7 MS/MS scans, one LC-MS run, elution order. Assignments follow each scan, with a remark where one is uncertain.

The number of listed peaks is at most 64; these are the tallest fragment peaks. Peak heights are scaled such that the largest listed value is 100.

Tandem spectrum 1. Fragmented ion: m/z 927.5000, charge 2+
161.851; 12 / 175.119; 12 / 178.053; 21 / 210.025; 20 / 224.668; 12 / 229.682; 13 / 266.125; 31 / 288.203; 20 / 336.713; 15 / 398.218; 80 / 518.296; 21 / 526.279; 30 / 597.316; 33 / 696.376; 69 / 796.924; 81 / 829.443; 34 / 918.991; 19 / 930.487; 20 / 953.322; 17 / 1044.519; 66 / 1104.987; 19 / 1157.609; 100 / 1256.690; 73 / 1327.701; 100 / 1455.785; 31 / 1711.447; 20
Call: unknown

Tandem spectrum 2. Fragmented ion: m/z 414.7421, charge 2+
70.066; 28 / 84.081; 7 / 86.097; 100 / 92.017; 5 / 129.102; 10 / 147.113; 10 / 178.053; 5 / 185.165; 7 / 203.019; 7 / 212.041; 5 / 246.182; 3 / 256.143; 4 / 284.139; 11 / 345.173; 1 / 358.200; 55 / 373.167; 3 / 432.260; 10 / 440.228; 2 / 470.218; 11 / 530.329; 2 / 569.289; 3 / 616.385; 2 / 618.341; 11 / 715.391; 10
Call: no confident match

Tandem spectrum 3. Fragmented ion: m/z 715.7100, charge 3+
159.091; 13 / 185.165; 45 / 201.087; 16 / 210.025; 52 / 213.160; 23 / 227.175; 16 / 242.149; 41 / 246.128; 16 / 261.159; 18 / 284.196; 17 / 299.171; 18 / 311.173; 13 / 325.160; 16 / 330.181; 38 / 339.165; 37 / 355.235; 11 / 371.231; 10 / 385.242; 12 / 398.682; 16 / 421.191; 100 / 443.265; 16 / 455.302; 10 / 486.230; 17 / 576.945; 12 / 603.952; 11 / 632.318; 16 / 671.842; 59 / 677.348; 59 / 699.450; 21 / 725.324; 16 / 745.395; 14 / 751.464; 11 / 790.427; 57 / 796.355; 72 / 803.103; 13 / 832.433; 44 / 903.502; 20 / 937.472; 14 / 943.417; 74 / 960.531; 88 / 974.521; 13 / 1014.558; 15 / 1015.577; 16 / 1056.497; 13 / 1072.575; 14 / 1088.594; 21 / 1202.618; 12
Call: none found

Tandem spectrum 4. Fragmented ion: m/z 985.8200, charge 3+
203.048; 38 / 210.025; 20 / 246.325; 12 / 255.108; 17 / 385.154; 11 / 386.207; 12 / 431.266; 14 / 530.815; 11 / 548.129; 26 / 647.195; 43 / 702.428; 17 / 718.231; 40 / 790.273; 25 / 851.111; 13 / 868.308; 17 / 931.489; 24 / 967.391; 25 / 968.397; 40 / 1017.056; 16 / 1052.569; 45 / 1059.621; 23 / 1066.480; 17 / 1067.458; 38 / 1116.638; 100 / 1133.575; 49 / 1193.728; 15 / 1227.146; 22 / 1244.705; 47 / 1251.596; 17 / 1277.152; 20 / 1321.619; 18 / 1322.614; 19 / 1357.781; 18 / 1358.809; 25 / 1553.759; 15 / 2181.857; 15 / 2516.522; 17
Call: unidentified

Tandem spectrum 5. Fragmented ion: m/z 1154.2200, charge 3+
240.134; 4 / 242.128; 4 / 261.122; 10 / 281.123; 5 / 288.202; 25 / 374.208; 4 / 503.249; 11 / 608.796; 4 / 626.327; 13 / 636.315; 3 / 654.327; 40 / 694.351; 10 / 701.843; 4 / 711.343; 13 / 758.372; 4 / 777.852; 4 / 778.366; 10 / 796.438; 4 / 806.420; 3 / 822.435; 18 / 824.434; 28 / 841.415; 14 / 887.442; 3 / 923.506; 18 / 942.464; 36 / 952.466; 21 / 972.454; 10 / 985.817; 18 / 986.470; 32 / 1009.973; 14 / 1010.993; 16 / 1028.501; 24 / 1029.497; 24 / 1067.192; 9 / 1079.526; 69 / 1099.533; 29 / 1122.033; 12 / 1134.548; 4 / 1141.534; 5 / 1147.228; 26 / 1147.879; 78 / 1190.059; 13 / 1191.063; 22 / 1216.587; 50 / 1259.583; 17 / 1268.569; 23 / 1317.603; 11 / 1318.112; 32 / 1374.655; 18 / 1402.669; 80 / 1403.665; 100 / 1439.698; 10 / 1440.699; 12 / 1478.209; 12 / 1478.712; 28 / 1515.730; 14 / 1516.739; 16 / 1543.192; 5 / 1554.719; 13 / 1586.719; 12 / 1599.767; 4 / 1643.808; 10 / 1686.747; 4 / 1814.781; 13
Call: unassigned

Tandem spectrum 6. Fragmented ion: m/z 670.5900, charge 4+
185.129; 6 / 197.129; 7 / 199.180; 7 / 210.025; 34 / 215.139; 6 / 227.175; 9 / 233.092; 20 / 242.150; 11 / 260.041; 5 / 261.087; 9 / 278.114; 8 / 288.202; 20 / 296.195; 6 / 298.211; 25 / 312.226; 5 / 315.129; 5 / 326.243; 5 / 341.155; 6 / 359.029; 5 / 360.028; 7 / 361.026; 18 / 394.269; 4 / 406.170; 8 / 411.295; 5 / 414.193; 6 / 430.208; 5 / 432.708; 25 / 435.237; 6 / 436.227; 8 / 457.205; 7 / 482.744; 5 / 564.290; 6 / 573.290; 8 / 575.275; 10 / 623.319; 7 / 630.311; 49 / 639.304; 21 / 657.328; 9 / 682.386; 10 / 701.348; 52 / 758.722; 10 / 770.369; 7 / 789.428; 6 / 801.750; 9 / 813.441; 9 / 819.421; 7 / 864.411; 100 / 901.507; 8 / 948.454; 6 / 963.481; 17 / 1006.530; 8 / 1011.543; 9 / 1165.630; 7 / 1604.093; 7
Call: not identified

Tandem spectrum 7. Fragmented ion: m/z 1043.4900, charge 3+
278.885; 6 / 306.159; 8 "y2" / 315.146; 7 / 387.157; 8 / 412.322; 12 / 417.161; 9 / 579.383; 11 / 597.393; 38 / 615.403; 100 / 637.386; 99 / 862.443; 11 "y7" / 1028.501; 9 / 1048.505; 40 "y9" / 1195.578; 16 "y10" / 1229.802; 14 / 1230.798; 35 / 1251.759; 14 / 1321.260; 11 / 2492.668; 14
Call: GFSTDTQLDDIIQWANQFGETENVLMR [0.60] / something else [0.40]

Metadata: Origin (species): Caenorhabditis elegans. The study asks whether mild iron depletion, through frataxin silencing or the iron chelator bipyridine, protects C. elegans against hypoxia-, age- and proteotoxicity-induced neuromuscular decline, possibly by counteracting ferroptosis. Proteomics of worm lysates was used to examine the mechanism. About 4000 worms per sample lysed with a TissueLyser II, in-solution tryptic digestion, micro-SPE clean-up, LC-MS/MS on a Q Exactive. Digestion protease: trypsin. MS/MS acquired on Q Exactive.